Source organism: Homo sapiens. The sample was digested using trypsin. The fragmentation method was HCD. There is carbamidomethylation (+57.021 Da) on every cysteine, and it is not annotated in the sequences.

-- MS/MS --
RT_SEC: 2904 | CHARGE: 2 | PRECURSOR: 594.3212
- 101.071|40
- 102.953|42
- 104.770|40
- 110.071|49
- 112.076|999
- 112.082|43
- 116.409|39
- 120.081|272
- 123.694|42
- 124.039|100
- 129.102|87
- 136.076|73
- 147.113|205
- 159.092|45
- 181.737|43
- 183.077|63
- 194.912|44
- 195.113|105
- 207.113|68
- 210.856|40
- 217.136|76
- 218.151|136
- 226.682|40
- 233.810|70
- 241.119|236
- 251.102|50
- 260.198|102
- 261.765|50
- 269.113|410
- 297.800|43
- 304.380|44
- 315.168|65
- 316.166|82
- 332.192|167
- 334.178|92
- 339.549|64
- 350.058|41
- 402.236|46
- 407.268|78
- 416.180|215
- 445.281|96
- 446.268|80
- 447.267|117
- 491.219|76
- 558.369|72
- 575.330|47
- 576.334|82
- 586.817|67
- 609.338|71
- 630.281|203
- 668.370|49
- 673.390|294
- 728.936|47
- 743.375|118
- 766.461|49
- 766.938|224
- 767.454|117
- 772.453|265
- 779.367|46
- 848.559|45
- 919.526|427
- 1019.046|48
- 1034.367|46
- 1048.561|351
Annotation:
y1 147.11
y2 218.15
y3 332.19
y4 445.28
y5 558.37
y6 673.39
y7 772.45
y8 919.53
y9 1048.56
b2 269.11
b3 416.18
b5 630.28
b6 743.38
y1-H2O 129.10
y3-NH3 315.17
b2-H2O 251.10
a1 112.08
a2 241.12
imm F 120.08
Sequence: (+42.01)-PEFVDIINAK
Chance of being right: 99%
Other possibilities: none close
Modifications: acetylation on the N-terminus; Monoisotopic mass: 1186.6234 Da; Error: +3.7 ppm; Bond coverage: 9 of 9; Protein's organism: Homo sapiens; Neutral mass: 1186.628 Da; Residues the ladder does not order: none